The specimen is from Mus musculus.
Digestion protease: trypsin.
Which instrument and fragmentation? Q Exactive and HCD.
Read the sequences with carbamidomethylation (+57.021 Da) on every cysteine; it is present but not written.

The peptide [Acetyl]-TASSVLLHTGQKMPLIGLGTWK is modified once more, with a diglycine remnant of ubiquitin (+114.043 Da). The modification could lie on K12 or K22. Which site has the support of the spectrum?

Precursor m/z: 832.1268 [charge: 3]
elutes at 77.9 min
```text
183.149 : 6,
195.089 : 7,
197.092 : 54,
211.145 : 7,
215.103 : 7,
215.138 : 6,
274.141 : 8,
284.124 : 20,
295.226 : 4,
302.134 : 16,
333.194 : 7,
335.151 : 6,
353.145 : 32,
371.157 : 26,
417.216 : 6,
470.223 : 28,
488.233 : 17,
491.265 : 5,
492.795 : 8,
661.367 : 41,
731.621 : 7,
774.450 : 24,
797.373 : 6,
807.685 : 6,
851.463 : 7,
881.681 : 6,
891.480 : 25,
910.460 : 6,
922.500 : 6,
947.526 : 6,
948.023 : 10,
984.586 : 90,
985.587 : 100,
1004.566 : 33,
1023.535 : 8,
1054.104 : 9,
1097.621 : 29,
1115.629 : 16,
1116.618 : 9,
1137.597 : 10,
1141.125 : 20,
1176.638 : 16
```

Ion evidence (y6 at 661.367, y7 at 774.450 and y9 at 984.586) fits K12, not K22. With the modification at K12, the peptide reads [Acetyl]-TASSVLLHTGQK[GG]MPLIGLGTWK.

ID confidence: strong
Marked peaks:
333.194	y2
491.265	y4
661.367	y6
774.450	y7
984.586	y9
492.795	y9 2+
1115.629	y10
947.526	y16 2+
215.103	b2
302.134	b3
488.233	b5
851.463	b8
1137.597	b11
417.216	y3-NH3
1097.621	y10-H2O
197.092	b2-H2O
284.124	b3-H2O
371.157	b4-H2O
470.223	b5-H2O
274.141	a3
183.149	int(PL-CO)
211.145	int(PL)
948.023	y16 2+ 13C
985.587	y9 13C